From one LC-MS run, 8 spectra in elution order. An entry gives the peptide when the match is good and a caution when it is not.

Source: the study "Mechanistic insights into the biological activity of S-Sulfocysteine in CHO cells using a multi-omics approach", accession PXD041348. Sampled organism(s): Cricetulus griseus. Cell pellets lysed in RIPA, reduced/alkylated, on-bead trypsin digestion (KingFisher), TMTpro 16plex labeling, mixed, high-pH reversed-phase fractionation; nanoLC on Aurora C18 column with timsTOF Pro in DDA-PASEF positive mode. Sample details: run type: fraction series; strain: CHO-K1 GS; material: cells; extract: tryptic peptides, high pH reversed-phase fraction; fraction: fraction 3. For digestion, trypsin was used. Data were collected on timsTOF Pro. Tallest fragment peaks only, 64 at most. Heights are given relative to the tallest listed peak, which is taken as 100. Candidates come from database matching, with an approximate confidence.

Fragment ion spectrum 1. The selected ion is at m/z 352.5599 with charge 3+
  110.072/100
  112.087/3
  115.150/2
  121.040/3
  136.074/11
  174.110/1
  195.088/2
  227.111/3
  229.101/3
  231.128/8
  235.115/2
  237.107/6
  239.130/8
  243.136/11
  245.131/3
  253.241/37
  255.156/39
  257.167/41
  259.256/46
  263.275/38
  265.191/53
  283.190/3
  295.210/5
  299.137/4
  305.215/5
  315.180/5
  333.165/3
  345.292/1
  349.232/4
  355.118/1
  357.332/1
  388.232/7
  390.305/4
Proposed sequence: (+304.21)-LIHGGVR
Probability: 60%
Runners-up: something unlisted, probability 40%
Matched peaks: H immonium = 110.072 | R-NH3 immonium = 112.087 | whole tag = 305.215 | y4 = 388.232 | a1 = 390.305

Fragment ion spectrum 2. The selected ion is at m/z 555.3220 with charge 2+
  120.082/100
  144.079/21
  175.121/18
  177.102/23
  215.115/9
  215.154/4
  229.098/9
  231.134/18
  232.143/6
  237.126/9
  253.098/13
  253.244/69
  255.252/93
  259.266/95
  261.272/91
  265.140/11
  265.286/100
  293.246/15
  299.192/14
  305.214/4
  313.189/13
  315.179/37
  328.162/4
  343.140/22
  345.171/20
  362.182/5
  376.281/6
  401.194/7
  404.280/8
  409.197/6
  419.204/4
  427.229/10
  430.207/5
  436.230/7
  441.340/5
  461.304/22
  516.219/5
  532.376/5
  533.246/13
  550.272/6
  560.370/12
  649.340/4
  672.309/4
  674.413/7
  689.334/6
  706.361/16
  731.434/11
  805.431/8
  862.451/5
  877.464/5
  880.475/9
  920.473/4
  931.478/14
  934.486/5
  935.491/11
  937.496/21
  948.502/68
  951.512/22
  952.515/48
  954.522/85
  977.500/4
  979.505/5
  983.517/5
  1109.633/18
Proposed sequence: (+304.21)-VGVNGFGR
Probability: 99%
Modified residues: a TMTpro tag on the N-terminus; Formula: C43[13C]7H81N13[15N]2O13; Matched intensity: 23%; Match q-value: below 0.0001
Matched peaks: F immonium = 120.082 | y1 = 175.121 | y2-NH3 = 215.115 | y2 = 232.143 | whole tag = 305.214 | GVNG internal = 328.162 | y7-NH3++ = 345.171 | y3-NH3 = 362.182 | b1 = 404.280 | y4-NH3 = 419.204 | y4 = 436.230 | b2 = 461.304 | a3 = 532.376 | y5-NH3 = 533.246 | y5 = 550.272 | b3 = 560.370 | y6 = 649.340 | b4 = 674.413 | y7-NH3 = 689.334 | y7 = 706.361 | b5 = 731.434 | precursor = 1109.633

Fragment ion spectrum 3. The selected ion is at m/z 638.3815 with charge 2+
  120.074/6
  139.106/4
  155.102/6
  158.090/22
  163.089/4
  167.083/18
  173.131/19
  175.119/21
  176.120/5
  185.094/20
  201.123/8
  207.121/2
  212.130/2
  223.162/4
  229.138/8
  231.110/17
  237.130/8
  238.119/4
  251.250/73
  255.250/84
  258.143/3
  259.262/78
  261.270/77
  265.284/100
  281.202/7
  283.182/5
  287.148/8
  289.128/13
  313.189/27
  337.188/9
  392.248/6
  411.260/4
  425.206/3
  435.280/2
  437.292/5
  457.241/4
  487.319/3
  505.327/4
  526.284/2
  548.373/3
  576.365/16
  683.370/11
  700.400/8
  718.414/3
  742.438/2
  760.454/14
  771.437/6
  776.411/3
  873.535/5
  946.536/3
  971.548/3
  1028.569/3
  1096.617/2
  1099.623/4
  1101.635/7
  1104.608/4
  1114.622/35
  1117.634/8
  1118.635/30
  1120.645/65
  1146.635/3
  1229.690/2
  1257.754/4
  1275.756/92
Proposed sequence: (+304.21)-SLAPSLLDR
Probability: 90%
Modified residues: a TMTpro tag on the N-terminus; Formula: C50[13C]7H99N13[15N]2O17; Matched intensity: 22%; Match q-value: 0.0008
Matched peaks: y1-NH3 = 158.090 | y1 = 175.119 | y1 isotope = 176.120 | b1 = 392.248 | b2-H2O = 487.319 | b2 = 505.327 | a3 = 548.373 | b3 = 576.365 | y6-NH3 = 683.370 | y6 = 700.400 | b5-H2O = 742.438 | b5 = 760.454 | y7 = 771.437 | b6 = 873.535 | b8 = 1101.635 | precursor = 1275.756

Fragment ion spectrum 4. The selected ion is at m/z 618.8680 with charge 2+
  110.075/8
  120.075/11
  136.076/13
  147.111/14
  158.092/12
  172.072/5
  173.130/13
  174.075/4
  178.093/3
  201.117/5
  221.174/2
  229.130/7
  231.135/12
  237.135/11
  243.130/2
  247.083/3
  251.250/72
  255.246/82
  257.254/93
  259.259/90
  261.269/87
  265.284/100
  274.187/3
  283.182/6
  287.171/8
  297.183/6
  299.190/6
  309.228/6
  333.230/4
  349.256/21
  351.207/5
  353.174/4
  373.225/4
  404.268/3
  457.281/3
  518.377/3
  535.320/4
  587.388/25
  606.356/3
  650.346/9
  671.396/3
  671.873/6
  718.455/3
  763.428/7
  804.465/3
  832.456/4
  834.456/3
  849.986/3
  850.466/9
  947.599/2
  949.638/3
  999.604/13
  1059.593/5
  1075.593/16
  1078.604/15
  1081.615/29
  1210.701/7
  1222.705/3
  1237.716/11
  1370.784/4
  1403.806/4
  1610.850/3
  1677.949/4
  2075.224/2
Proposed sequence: (+304.21)-VMDLSIVR
Probability: 90%
Modified residues: a TMTpro tag on the N-terminus; Formula: C48[13C]7H98N12[15N]2O15S; Matched intensity: 8%; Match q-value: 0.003
Matched peaks: y1-NH3 = 158.092 | y2 = 274.187 | y4-NH3 = 457.281 | b2 = 535.320 | y5 = 587.388 | b3 = 650.346 | b4 = 763.428 | b5-H2O = 832.456 | b5 = 850.466

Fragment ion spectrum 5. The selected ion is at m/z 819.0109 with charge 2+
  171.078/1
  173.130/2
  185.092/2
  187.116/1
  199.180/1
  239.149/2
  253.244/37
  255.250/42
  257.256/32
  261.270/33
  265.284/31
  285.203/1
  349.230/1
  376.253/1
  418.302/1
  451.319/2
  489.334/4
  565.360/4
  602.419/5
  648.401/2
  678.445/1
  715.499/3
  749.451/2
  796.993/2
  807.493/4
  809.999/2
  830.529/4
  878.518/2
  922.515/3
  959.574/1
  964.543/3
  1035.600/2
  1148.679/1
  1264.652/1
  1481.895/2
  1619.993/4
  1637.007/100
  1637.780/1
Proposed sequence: (+304.21)-ALLIDELNK(+304.21)
Probability: 90%
Modified residues: a TMTpro tag on the N-terminus and a TMTpro tag on K9; Formula: C62[13C]14H131N13[15N]4O21; Matched intensity: 40%; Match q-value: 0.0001
Matched peaks: b1 = 376.253 | y1 = 451.319 | b2 = 489.334 | y2 = 565.360 | b3 = 602.419 | y3 = 678.445 | b4 = 715.499 | y4 = 807.493 | precursor-H2O++ = 809.999 | b5 = 830.529 | y5 = 922.515 | b6 = 959.574 | y6 = 1035.600 | y7 = 1148.679 | precursor = 1637.007

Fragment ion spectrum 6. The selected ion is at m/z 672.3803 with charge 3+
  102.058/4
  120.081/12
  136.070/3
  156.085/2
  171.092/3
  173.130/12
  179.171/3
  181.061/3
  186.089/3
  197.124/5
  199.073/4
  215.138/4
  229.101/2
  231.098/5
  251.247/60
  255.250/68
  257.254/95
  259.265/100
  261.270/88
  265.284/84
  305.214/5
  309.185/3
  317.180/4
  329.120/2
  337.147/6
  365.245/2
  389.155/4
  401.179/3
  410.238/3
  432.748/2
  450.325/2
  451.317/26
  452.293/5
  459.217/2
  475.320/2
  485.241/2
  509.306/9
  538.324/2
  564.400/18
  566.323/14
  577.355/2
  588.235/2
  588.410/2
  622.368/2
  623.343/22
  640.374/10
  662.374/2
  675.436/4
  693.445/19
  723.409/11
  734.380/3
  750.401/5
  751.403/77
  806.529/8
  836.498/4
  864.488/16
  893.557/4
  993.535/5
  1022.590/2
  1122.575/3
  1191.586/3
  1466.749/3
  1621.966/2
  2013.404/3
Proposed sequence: (+304.21)-FGGGQLEESLELK(+304.21)
Probability: 99%
Modified residues: a TMTpro tag on the N-terminus and a TMTpro tag on K13; Formula: C78[13C]14H149N17[15N]4O28; Matched intensity: 30%; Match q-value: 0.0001
Matched peaks: F immonium = 120.081 | whole tag = 305.214 | y1 = 451.317 | b2 = 509.306 | a3 = 538.324 | y2 = 564.400 | b3 = 566.323 | b4 = 623.343 | y3-H2O = 675.436 | y3 = 693.445 | a5 = 723.409 | b5-NH3 = 734.380 | b5 = 751.403 | y4 = 806.529 | b6 = 864.488 | y5 = 893.557 | b7 = 993.535 | y6 = 1022.590 | b8 = 1122.575 | b9-H2O = 1191.586

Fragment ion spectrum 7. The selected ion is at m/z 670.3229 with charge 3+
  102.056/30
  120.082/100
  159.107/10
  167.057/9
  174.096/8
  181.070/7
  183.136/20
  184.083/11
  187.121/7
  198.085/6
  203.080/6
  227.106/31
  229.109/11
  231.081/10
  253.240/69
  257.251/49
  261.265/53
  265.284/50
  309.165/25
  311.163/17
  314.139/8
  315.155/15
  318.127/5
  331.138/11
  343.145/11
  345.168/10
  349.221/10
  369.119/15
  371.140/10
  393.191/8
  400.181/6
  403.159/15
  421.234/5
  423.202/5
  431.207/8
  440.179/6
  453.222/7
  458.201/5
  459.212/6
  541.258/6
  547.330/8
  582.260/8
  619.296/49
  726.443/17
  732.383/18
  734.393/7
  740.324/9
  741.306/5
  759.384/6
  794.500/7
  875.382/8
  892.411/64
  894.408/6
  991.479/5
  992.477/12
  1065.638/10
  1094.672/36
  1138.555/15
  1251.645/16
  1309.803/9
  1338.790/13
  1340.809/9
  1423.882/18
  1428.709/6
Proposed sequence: (+42.01)-AEAGSNSVLFVC(+57.02)LGNIC(+57.02)R
Probability: 90%
Modified residues: acetylation on the N-terminus, carbamidomethylation on C12 and carbamidomethylation on C17; Formula: C84H137N25O28S2; Matched intensity: 33%; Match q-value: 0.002
Matched peaks: E immonium = 102.056 | F immonium = 120.082 | b3 = 314.139 | y2-NH3 = 318.127 | y3-NH3 = 431.207 | b5-H2O = 440.179 | y5 = 619.296 | y6 = 732.383 | b8-H2O = 740.324 | b8-NH3 = 741.306 | y7-NH3 = 875.382 | y7 = 892.411 | y8 = 991.479 | y9 = 1138.555 | y10 = 1251.645

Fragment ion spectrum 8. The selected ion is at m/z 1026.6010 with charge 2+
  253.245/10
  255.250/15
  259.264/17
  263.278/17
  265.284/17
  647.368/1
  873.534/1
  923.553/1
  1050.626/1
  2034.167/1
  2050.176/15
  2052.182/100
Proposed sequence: (+304.21)-NLDLLEGAIESAAK(+304.21)
Probability: 60%
Runners-up: something unlisted, probability 40%
Matched peaks: b3 = 647.368 | b5 = 873.534 | y8 = 1050.626 | precursor = 2052.182